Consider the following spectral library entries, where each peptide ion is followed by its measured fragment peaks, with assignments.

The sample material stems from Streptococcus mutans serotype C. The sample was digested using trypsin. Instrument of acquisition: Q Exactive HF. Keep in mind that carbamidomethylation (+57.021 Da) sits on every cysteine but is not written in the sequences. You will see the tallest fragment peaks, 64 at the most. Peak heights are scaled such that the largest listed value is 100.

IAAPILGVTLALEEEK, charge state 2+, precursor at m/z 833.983
120.081, 36
129.102, 96 [y1-H2O]
136.075, 25
141.102, 18
147.113, 36 [y1]
157.133, 28 [a2]
169.097, 24
175.118, 28
183.149, 95
185.128, 71 [b2]
186.087, 21
199.180, 19
201.123, 24
211.144, 60
212.103, 74
216.104, 52
218.150, 33
227.175, 17
242.149, 19
257.124, 22
282.180, 22
288.202, 21
295.139, 46
299.170, 19
303.671, 33
313.149, 35
317.218, 26
324.228, 30
370.207, 21
442.191, 36
446.259, 27
593.325, 23
594.327, 25
647.320, 21 [y5]
682.429, 40
718.360, 32 [y6]
774.371, 18
795.509, 39
796.511, 68
803.443, 44
871.426, 84
891.485, 44
892.489, 60
894.491, 20
908.586, 20
909.601, 44
910.591, 25
918.469, 36
932.487, 56 [y8]
933.517, 14
962.527, 32
963.533, 48
979.632, 47
980.632, 85
982.631, 26
1019.517, 45
1020.505, 26
1031.558, 18 [y9]
1076.616, 28
1077.625, 32
1088.582, 100 [y10]
1201.671, 75 [y11]
1411.791, 19 [y13]
1412.794, 22 [y13 isotope]
Confidence: 99%

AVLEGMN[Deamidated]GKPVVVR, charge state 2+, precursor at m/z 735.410
129.102, 14
143.118, 46 [a2]
171.112, 67 [b2]
175.119, 13 [y1]
217.335, 15
217.361, 51
243.133, 9 [LE internal]
284.198, 11 [b3]
300.155, 10 [LEG internal]
303.675, 38
529.295, 24 [y10++]
569.378, 100 [y5]
570.372, 10
593.817, 35 [y11++]
650.356, 34 [y12++]
754.490, 70 [y7]
755.505, 12
869.519, 54 [y8]
1000.556, 29 [y9]
1057.583, 92 [y10]
1186.620, 66 [y11]
1299.687, 33 [y12]
Confidence: 99%

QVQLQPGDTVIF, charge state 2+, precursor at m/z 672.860
101.071, 30 [a1]
102.055, 10
110.071, 26
120.081, 99 [immonium F]
129.065, 10
129.102, 72
136.076, 52
146.826, 8
147.112, 8
155.082, 10
155.117, 11
166.086, 29 [y1]
173.093, 8
173.129, 32
175.119, 14
183.077, 10
183.113, 16
197.129, 10
200.139, 15 [a2]
201.123, 37
202.083, 11
207.112, 11
211.107, 8 [b2-NH3]
225.122, 8
228.134, 26 [b2]
242.152, 9
243.133, 27
254.150, 8
259.092, 12
270.107, 78 [PGD internal]
279.170, 45 [y2]
288.117, 9
303.661, 100
303.703, 14
337.186, 11
338.179, 12 [b3-H2O]
339.165, 92 [b3-NH3]
344.147, 12
352.201, 9
353.143, 85
355.196, 12
356.194, 39 [b3]
358.166, 10
370.212, 14 [QLQ internal]
371.157, 48 [PGDT internal]
383.193, 9
442.234, 12
452.254, 12 [b4-NH3]
469.278, 50 [b4]
470.222, 32 [PGDTV internal]
475.241, 10
522.267, 9
579.322, 48 [b5-H2O]
580.308, 32 [b5-NH3]
593.304, 27
597.336, 75 [b5]
610.383, 10
744.386, 10
831.445, 29
931.464, 10
944.525, 32
949.458, 29
967.478, 13 [b9]
1048.533, 11 [b10-H2O]
Confidence: 99%

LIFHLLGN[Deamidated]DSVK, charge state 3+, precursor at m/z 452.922
110.071, 100 [immonium H]
120.081, 64 [immonium F]
129.102, 38 [y1-H2O]
130.086, 36 [y1-NH3]
147.113, 55 [y1]
157.133, 23
159.092, 14
166.061, 21
182.129, 10
183.112, 37
185.129, 12
187.144, 15
199.180, 69 [a2]
212.117, 6
223.155, 15 [HL-CO internal]
227.175, 6 [b2]
233.165, 7
246.182, 12 [y2]
251.150, 24 [HL internal]
257.139, 27 [FH-CO internal]
268.107, 27
285.134, 95 [FH internal]
303.650, 13
303.693, 14 [b5-H2O++]
309.192, 10
316.129, 15
333.212, 27 [y3]
351.202, 15
398.220, 66 [IFH internal]
398.528, 6
407.263, 14
412.208, 6
422.188, 25
426.203, 39
441.199, 6
446.869, 27
448.238, 36 [y4]
456.180, 6
461.722, 33
463.198, 13
466.229, 21
478.688, 14
483.306, 11 [a4]
487.207, 6
492.260, 35 [y9++]
493.698, 6
502.228, 6
507.196, 21
511.302, 21 [b4]
515.710, 55
536.301, 12
548.278, 6
563.266, 18 [y5]
565.243, 21
601.261, 18
614.776, 6
620.287, 45 [y6]
624.388, 7 [b5]
714.342, 31
722.386, 29
733.371, 64 [y7]
793.418, 24
846.454, 62 [y8]
983.505, 6 [y9]
Confidence: 99%